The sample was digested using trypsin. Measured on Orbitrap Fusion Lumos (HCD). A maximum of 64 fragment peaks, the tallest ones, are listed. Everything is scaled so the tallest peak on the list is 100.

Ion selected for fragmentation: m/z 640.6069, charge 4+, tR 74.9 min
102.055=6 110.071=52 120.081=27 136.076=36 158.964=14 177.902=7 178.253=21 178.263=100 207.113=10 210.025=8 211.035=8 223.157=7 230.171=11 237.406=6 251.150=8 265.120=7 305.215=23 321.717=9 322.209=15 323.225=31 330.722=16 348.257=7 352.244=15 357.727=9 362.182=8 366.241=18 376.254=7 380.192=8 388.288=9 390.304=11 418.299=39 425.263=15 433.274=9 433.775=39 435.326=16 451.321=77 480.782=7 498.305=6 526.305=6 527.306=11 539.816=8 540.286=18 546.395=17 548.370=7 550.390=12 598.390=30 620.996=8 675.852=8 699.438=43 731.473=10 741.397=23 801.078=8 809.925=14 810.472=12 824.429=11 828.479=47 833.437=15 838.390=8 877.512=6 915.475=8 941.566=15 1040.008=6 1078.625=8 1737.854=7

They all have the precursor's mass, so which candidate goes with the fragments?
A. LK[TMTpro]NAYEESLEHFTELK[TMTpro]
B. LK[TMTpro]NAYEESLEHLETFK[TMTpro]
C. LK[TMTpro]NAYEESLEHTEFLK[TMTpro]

Candidate B: LK[TMTpro]NAYEESLEHLETFK[TMTpro].

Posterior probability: 99%
What each peak is: imm(E) (102.055), imm(H) (110.071), imm(F) (120.081), imm(Y) (136.076), int(HL-CO) (223.157), int(HL) (251.150), intact tag (305.215), b3-H2O^2 (321.717), b3-NH3^2 (322.209), b3^2 (330.722), b4-NH3^2 (357.727), int(LEH-H2O) (362.182), b4^2 (366.241), int(LEH) (380.192), y1 (451.321), y6^2 (539.816), b11^3 (540.286), b2 (546.395), y2 (598.390), b13^3 (620.996), y3 (699.438), b4 (731.473), b10^2 (741.397), b11^2 (809.925), y4-H2O (810.472), y11-H2O^2 (824.429), y4 (828.479), y11^2 (833.437), b5-NH3 (877.512), y5 (941.566), y6 (1078.625)